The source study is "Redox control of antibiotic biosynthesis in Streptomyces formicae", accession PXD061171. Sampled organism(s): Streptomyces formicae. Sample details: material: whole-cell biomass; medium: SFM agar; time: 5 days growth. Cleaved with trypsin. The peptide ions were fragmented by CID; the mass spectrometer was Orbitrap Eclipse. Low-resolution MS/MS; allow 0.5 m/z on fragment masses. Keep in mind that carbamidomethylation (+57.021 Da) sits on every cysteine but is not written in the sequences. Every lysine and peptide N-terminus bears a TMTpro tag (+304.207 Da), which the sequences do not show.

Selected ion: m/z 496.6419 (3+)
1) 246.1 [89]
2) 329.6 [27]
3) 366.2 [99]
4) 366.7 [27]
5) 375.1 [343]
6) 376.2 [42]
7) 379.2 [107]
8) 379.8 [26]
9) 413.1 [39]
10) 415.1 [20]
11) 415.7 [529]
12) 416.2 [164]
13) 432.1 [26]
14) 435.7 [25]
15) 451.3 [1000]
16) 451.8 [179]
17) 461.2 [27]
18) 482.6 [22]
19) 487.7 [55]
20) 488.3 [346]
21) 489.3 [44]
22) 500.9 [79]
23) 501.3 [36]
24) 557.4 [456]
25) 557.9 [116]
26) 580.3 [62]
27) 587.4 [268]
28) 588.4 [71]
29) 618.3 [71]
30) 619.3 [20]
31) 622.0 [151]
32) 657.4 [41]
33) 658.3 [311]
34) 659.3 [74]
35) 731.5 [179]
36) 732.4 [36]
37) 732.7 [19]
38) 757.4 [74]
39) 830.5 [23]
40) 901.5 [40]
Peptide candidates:
  EALLVAVLEAR, probability 99%
Molecular formula: C61[13C]7H119N15[15N]2O19; Error: -0.3 ppm; Share of listed intensity explained: 85%; Bond coverage: 8 of 10; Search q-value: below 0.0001; From protein: Transcriptional regulator, TetR family (KY5_2473, A0A291Q6Y8); Residues: 54-64; Protein's organism: Streptomyces formicae; Residues whose order the peaks leave open: E1-L3
Peak annotations: 246.1 y2, 375.1 y3, 488.3 y4, 587.4 y5, 658.3 y6, 329.6 y6++, 757.4 y7, 379.2 y7++, 435.7 y8++, 618.3 b3, 731.5 b4, 366.2 b4++, 830.5 b5, 415.7 b5++, 901.5 b6, 451.3 b6++, 500.9 b7++, 557.4 b8++, 622.0 b9++, 657.4 b10++, 376.2 y3 isotope, 489.3 y4 isotope, 588.4 y5 isotope, 619.3 b3 isotope, 659.3 y6 isotope, 732.4 b4 isotope